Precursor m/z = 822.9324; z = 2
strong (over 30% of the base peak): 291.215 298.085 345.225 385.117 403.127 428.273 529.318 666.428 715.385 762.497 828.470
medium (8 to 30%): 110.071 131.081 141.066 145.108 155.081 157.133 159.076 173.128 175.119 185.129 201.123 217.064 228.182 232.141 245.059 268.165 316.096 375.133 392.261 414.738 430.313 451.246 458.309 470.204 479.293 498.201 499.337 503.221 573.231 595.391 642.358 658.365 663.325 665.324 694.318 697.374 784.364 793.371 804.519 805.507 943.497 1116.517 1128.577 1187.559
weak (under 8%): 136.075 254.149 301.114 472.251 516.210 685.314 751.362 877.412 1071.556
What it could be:
* (+144.10)-SLIASEEEYSTK(+144.10) (prob. 99%)
Mass error: +0.3 ppm
Explained intensity: 22%
Bond coverage: 8 of 11
Organism: Mus musculus
Stretches of unproven order: S5-E8
Assigned peaks:
- immonium Y, 136.075
- tag ion, 145.108
- b_1, 232.141
- y_1, 291.215
- b_2, 345.225
- y_2, 392.261
- a_3, 430.313
- b_3, 458.309
- y_3, 479.293
- y_4, 642.358
- y_8, 1116.517
- y_9, 1187.559

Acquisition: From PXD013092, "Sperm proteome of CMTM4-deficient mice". Sample organism: Mus musculus. The sample: material: sperm; itraq mix: Cmtm4 knockout and wild type. enzyme=trypsin. The instrument in this experiment was Q Exactive.